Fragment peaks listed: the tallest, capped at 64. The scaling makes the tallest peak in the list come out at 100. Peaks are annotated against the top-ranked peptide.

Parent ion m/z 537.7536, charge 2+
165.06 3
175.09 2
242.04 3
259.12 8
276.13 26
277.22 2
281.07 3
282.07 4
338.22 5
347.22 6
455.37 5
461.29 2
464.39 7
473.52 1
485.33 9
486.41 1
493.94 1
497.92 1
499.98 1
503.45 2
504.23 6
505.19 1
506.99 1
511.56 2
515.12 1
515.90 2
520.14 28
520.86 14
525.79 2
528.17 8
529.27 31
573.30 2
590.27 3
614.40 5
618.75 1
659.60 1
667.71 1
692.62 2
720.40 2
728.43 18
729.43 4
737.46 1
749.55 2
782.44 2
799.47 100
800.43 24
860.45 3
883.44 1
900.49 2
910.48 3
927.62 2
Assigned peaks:
259.12 b2-NH3
276.13 b2
338.22 y2
347.22 b3
455.37 y7-H2O^2
461.29 b4
464.39 y7^2
485.33 y3
486.41 y3 M+1
573.30 b5-NH3
590.27 b5
614.40 y4
728.43 y5
729.43 y5 M+1
799.47 y6
800.43 y6 M+1
900.49 b7
910.48 y7-NH3
Best hit: FQANEFYR
Match probability: 0.99
PTMs: none; Chemical formula: C50H67N13O14; Bonds covered: 7 of 7; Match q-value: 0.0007; From protein: Glycogen synthase (glgA, A0A1M5X2V7); Position in protein: 150-157; Observed mass: 1073.493 Da; Order not fixed by the main ion series: none

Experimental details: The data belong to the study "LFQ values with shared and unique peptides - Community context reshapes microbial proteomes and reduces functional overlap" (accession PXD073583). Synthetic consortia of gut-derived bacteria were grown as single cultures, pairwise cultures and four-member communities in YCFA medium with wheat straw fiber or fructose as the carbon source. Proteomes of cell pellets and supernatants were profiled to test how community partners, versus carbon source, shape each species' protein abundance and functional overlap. Sample conditions: medium: YCFA medium. Proteins were cut into peptides with trypsin. The method of fragmentation was CID. Expect fragment mass errors of up to 0.5 m/z.